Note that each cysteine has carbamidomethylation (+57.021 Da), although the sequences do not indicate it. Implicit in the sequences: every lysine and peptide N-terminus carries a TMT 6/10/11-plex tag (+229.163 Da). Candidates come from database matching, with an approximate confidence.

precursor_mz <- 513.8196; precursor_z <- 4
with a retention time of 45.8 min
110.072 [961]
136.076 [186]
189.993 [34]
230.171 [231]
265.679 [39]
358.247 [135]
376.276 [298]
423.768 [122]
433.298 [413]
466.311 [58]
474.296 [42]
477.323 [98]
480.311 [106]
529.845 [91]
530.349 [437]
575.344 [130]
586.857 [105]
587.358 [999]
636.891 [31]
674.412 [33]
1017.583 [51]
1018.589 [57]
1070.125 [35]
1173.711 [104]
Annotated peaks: b6²⁺ (587.358), H immonium (110.072), y3 (530.349), y2 (433.298), y1 (376.276), whole tag (230.171), b2²⁺ (358.247), b3²⁺ (423.768), b4²⁺ (480.311), b6 (1173.711), b5²⁺ (529.845), y3²⁺ (265.679), b7²⁺ (636.891)
Potential peptides:
* KQMIVDVLHPGK - high
Mods: only the fixed ones; Elemental formula: C85[13C]12H165N20[15N]3O22S; Calculated mass: 2051.2534 Da; Explained intensity: 83%; Backbone bonds with an ion: 9 of 11; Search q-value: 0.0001; Observed mass: 2051.249 Da; Order not fixed by the main ion series: K1-Q2, L8-H9

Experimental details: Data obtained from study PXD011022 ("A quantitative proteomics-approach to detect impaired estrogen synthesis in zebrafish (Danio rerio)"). Sample species: Danio rerio. Sample conditions: material: liver; time: 21 days exposure. Protein digestion was performed with trypsin. Which instrument? Q Exactive.